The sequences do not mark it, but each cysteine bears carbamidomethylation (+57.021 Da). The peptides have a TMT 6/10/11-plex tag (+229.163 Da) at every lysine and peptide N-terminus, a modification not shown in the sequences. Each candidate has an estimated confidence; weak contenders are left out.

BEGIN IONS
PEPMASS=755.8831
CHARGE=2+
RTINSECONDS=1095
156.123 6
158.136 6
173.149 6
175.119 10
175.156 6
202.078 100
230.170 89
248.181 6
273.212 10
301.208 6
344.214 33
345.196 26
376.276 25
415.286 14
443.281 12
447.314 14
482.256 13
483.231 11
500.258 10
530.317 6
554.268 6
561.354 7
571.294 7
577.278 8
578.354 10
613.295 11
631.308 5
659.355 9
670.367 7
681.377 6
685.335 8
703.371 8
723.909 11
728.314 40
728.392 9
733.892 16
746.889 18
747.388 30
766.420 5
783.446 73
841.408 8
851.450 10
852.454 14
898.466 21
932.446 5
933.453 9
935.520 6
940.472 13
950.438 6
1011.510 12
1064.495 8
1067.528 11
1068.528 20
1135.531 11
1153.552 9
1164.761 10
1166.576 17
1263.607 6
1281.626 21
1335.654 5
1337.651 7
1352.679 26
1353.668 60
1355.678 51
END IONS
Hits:
- DHMN(+0.98)LVAPNNR (99%)
PTMs: deamidation on N4; Formula: C60[13C]4H104N19[15N]O20S; Theoretical neutral mass: 1509.7561 Da; Intensity explained: 40%; Bond coverage: 8 of 10; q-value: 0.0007; Precursor neutral mass: 1509.752 Da; Order not shown by the fragments: P8-N10
Fragment ions:
- y1, 175.119
- intact tag, 230.170
- b1, 345.196
- b2, 482.256
- y4-NH3, 483.231
- y4, 500.258
- y5-NH3, 554.268
- y5, 571.294
- b3, 613.295
- y6, 670.367
- b4, 728.314
- p-H2O++, 746.889
- p-H2O++ isotope, 747.388
- y7-NH3, 766.420
- y7, 783.446
- b5, 841.408
- y8, 898.466
- b6, 940.472
- b7, 1011.510
- y10, 1166.576

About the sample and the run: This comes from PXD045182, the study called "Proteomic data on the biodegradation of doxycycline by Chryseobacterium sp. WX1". Sample from Chryseobacterium sp. P567. Peptides were produced with trypsin as the protease. Data were collected with HCD fragmentation on Orbitrap Exploris 480.